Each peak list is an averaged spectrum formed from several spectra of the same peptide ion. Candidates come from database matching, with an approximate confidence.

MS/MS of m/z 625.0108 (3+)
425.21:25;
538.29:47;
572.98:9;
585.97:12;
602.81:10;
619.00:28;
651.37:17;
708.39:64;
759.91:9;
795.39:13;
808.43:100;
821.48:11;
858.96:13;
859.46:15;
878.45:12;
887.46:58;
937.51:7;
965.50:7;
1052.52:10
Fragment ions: 425.21 y3 +SYR, 538.29 y4 +L, 651.37 y5 +L, 708.39 y6 +G, 821.48 y7 +L, 759.91 y13++, 808.43 y14++ +P, 858.96 y15++ +T, 572.98 y15+++, 887.46 y16++ +G, 937.51 b9, 1052.52 b10 +D, 878.45 y16-H2O++, 602.81 b12-H2O++, 619.00 precursor-H2O+++, 859.46 y15++ isotope
Likeliest peptide: VGTPERPLSDLGLLSYR
Reliability: high, 99%
Modifications: none; Calculated mass: 1872.0105 Da; Bonds covered: 10 of 16

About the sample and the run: Sample: Zea mays. Ion dissociation was performed by CID.